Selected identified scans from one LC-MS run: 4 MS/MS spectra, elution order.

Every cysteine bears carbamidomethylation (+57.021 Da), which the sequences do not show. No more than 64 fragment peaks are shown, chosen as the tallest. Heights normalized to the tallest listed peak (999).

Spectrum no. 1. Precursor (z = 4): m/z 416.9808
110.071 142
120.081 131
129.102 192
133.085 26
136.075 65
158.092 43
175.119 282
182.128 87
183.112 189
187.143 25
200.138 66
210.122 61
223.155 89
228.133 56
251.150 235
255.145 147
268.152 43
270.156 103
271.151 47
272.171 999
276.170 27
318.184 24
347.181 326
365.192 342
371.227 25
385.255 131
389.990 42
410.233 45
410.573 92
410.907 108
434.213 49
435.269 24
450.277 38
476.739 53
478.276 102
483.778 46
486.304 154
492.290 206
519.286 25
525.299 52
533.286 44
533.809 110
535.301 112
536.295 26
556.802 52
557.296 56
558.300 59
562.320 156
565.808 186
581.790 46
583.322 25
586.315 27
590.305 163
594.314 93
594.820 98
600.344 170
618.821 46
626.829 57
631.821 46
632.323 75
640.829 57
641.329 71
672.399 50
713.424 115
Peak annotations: 110.07 is Imm-H, 158.09 is y1-NH3, 175.12 is y1, 200.14 is int LN-CO, 223.16 is a2, 228.13 is int LN, 251.15 is b2, 255.15 is y2-NH3, 268.15 is b5 2+, 271.15 is int NR, 272.17 is y2, 347.18 is b3-H2O, 365.19 is b3, 385.26 is y3, 435.27 is y7 2+, 476.74 is b8 2+, 478.28 is b4, 483.78 is y8-NH3 2+, 486.30 is y4, 492.29 is y8 2+, 533.29 is b9 2+, 533.81 is y9-CH4SO 2+, 535.30 is b5, 556.80 is y9-H2O 2+, 557.30 is y9-NH3 2+, 562.32 is y10-CH4SO 2+, 565.81 is y9 2+, 581.79 is b10-NH3 2+, 583.32 is y5-NH3, 590.31 is b10 2+, 594.31 is y10 2+, 594.82 is y10 2+ M+1, 600.34 is y5, 631.82 is b11-H2O 2+, 640.83 is b11 2+, 641.33 is b11 2+ M+1, 713.42 is y6
Best hit: HLNLGM(ox)NRLNTLPR (almost certain)
Mods: oxidation on M6; Precursor mass error: +0.0 ppm; Explained intensity: 75%; Source protein: Ras suppressor protein 1 (RSU1, Q15404)

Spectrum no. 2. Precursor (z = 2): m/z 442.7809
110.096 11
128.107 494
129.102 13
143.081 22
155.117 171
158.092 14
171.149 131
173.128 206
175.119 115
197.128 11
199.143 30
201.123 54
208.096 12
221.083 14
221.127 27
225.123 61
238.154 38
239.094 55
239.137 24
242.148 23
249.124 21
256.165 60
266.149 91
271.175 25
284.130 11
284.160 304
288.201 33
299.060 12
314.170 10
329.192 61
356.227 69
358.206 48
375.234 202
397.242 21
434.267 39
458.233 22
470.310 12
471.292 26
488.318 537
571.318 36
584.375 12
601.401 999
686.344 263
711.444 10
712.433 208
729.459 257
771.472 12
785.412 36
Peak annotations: 128.11 is a1, 158.09 is y1-NH3, 173.13 is int LS-CO, 175.12 is y1, 201.12 is int LS, 242.15 is int QI, 256.17 is a2, 266.15 is b2-H2O, 271.18 is y2-NH3, 284.16 is b2, 288.20 is y2, 356.23 is y6-H2O 2+, 358.21 is y3-NH3, 375.23 is y3, 397.24 is b3, 434.27 is precursor-NH3 2+, 470.31 is y4-H2O, 471.29 is y4-NH3, 488.32 is y4, 584.38 is y5-NH3, 601.40 is y5, 711.44 is y6-H2O, 712.43 is y6-NH3, 729.46 is y6
Best hit: (ac)-LQILSLR (almost certain)
Mods: acetylation on the N-terminus; Precursor mass error: -2.1 ppm; Explained intensity: 78%; Source protein: Ras suppressor protein 1 (RSU1, Q15404)

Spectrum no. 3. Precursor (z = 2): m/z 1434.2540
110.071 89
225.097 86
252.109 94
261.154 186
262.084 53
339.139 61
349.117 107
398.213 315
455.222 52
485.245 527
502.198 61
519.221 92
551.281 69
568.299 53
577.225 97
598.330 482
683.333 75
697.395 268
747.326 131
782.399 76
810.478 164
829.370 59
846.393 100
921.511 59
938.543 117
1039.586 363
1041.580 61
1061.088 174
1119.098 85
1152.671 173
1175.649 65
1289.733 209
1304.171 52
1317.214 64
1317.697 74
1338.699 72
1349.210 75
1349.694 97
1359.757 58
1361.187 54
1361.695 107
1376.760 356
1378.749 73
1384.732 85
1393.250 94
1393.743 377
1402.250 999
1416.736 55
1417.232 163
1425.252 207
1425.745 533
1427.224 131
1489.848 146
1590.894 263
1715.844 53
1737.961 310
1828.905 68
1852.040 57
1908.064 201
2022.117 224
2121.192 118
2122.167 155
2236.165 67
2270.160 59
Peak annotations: 110.07 is Imm-H, 225.10 is int SH, 252.11 is int HN, 261.15 is y2, 262.08 is int NM(ox), 339.14 is int SHN, 349.12 is int SNM(ox), 398.21 is y3, 455.22 is b5-CH4SO, 485.25 is y4, 502.20 is b5-NH3, 519.22 is b5, 598.33 is y5, 683.33 is b7-CH4SO, 697.40 is y6, 747.33 is b7, 782.40 is b8-CH4SO, 810.48 is y7, 829.37 is b8-NH3, 846.39 is b8, 921.51 is y8-NH3, 938.54 is y8, 1039.59 is y9, 1061.09 is y19 2+, 1152.67 is y10, 1289.73 is y11, 1304.17 is b24 2+, 1349.21 is y24 2+, 1359.76 is y12-NH3, 1361.19 is b25 2+, 1361.70 is b25 2+ M+1, 1376.76 is y12, 1402.25 is precursor-CH4SO 2+, 1425.25 is precursor-H2O 2+, 1425.75 is precursor-NH3 2+, 1489.85 is y13, 1590.89 is y14, 1715.84 is b16, 1737.96 is y15, 1828.91 is b17, 1908.06 is y17, 2022.12 is y18, 2121.19 is y19, 2236.17 is y20, 2270.16 is b21
Best hit: GISNM(ox)LDVNGLFTLSHITQLVLSHNK (almost certain)
Mods: oxidation on M5; Precursor mass error: -2.7 ppm; Explained intensity: 81%; Source protein: Ras suppressor protein 1 (RSU1, Q15404)

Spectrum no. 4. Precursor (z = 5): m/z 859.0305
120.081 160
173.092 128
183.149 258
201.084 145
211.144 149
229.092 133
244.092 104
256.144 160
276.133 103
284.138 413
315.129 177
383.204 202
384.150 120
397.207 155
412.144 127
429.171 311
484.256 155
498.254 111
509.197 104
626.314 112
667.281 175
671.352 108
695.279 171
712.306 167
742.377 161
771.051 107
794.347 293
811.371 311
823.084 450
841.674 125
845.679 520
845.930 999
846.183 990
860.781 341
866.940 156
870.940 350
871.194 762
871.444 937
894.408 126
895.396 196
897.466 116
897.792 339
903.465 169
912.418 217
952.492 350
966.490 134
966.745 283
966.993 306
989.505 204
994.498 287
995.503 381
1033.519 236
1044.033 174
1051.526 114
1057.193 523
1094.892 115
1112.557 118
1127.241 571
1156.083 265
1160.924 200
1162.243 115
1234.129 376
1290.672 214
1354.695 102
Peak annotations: 120.08 is Imm-F, 173.09 is a2, 183.15 is int PI-CO, 201.08 is b2, 211.14 is int PI, 229.09 is int NN, 244.09 is int EN, 256.14 is int PW-CO, 276.13 is int QF, 284.14 is int PW, 315.13 is b3, 397.21 is int PIAD, 412.14 is b4-NH3, 429.17 is b4, 484.26 is int PWVT, 509.20 is b5-NH3, 671.35 is y5, 695.28 is b6-NH3, 712.31 is b6, 771.05 is y18 3+, 794.35 is b7-NH3, 811.37 is b7, 823.08 is y20 3+, 860.78 is y21 3+, 894.41 is b8-H2O, 895.40 is b8-NH3, 903.47 is y22 3+, 912.42 is b8, 952.49 is y23 3+, 994.50 is y15 2+, 1033.52 is y25 3+, 1044.03 is y16 2+, 1057.19 is y26 3+, 1094.89 is y27 3+, 1112.56 is y17 2+, 1127.24 is y28 3+, 1156.08 is y18 2+, 1160.92 is y29 3+, 1234.13 is y20 2+, 1290.67 is y21 2+, 1354.70 is y22 2+
Best hit: AENNPWVTPIADQFQLGVSHVFEYIRSETYKYLYGR (almost certain)
Mods: none; Precursor mass error: -0.3 ppm; Explained intensity: 54%; Source protein: Ras suppressor protein 1 (RSU1, Q15404)

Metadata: Origin (species): Homo sapiens. Proteolytic enzyme: trypsin. The method of fragmentation was HCD.